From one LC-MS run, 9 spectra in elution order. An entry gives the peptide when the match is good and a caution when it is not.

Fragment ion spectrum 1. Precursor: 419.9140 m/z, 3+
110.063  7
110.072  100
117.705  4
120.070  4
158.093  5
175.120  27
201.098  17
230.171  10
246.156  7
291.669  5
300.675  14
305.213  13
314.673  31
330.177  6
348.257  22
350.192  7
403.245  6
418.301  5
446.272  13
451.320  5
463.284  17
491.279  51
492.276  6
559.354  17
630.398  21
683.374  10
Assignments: immonium H 110.072; b2 491.279; b3++ 314.673; y1 175.120; y6 630.398; y5 559.354; a2 463.284; tag ion 305.213; y4 446.272; b4++ 350.192; y2 246.156; y3-NH3 330.177; y1-NH3 158.093
Assignment: [TMTpro]-GEHALVTAR
Estimated confidence: fairly high, 90%
Next best: none close
Modifications: a TMTpro tag on the N-terminus
Protein match: Formin-1 (Fmn1, Q05860)
Taxon: Mus musculus
Measured neutral mass: 1256.720 Da

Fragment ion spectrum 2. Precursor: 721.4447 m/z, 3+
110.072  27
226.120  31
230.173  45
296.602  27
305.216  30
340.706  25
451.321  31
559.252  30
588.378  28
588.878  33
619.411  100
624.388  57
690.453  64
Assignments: y3 619.411; y4 690.453; b7++ 624.388; y1 451.321; internal-PQ 226.120; tag ion 305.216
Assignment: [TMTpro]-AK[TMTpro]AEPAAPQAPAK[TMTpro]
Estimated confidence: fairly high, 85%
Next best: none close
Modifications: a TMTpro tag on the N-terminus, a TMTpro tag on K2 and a TMTpro tag on K13
Protein match: Myosin light chain 6B (Myl6b, Q8CI43)
Taxon: Mus musculus
Measured neutral mass: 2161.312 Da

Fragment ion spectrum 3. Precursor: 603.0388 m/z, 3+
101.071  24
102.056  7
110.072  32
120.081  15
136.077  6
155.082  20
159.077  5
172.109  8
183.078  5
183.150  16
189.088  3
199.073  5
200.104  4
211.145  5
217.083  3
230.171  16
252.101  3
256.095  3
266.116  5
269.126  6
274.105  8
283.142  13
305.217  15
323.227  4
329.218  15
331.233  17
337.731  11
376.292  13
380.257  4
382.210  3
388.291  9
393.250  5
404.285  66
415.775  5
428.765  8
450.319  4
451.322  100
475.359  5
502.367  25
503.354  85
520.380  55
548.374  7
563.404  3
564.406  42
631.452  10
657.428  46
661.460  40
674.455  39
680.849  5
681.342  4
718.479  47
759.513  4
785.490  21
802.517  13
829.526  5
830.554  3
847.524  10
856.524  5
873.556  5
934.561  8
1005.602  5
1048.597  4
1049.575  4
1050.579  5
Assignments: no ion series assigned
Assignment: unknown
Measured neutral mass: 1806.095 Da

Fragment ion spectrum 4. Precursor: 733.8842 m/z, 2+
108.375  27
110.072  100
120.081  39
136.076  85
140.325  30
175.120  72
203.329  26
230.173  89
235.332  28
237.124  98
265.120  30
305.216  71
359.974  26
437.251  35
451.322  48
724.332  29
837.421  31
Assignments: no ion series assigned
Assignment: unidentified
Measured neutral mass: 1465.754 Da

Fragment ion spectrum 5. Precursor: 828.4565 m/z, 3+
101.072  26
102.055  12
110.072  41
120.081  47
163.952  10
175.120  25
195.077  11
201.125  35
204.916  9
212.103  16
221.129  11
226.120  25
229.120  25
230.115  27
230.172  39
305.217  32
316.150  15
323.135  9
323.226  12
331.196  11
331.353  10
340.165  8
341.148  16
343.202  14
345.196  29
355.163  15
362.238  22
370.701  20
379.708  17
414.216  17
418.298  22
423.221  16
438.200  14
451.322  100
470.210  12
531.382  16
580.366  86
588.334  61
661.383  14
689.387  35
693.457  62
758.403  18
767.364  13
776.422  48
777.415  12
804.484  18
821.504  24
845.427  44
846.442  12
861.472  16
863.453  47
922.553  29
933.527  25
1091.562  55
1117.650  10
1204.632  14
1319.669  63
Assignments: no ion series assigned
Assignment: not identified
Measured neutral mass: 2482.348 Da
A peptide near this m/z would explain some peaks: [TMTpro]-GPETSSLDLDIQTQLEK[TMTpro] (3+, m/z 828.13): y1 451.322; y2 580.366; b3 588.334; y4 821.504; y5 922.553; b9 1204.632; b10 1319.669

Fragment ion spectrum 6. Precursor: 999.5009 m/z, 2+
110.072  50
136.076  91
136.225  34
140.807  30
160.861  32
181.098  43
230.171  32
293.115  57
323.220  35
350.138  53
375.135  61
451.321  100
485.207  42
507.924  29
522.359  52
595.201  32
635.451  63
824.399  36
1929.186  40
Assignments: y1 451.321; b3 375.135; y2 522.359
Assignment: [Acetyl]-M[Oxidation]QGQEDGDSILPFAK[TMTpro]
Estimated confidence: low, 55%
Next best: none close
Measured neutral mass: 1996.987 Da

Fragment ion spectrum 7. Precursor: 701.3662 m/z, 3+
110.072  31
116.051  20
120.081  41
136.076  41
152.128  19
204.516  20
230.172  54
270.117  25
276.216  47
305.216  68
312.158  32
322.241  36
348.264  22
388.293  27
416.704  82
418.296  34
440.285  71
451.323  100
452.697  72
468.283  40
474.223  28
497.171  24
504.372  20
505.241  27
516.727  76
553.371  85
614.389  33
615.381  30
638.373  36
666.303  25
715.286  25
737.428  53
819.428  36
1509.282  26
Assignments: no ion series assigned
Assignment: no confident match
Measured neutral mass: 2101.077 Da

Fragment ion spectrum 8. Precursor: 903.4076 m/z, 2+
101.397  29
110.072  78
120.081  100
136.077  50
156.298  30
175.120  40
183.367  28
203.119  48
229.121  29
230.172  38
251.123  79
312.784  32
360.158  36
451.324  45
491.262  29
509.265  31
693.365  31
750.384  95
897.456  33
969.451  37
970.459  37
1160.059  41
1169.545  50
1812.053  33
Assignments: no ion series assigned
Assignment: not identified
Measured neutral mass: 1804.801 Da

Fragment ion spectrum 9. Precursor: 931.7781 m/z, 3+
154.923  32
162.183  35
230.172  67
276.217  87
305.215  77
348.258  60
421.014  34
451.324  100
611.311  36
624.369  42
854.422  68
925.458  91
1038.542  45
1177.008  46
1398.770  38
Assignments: no ion series assigned
Assignment: unknown
Measured neutral mass: 2792.312 Da

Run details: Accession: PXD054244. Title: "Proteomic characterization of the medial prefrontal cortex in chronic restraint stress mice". The biological source of the sample is Mus musculus. Sample conditions: material: medial prefrontal cortex. The proteins underwent trypsin digestion. The data come from Orbitrap Fusion Lumos.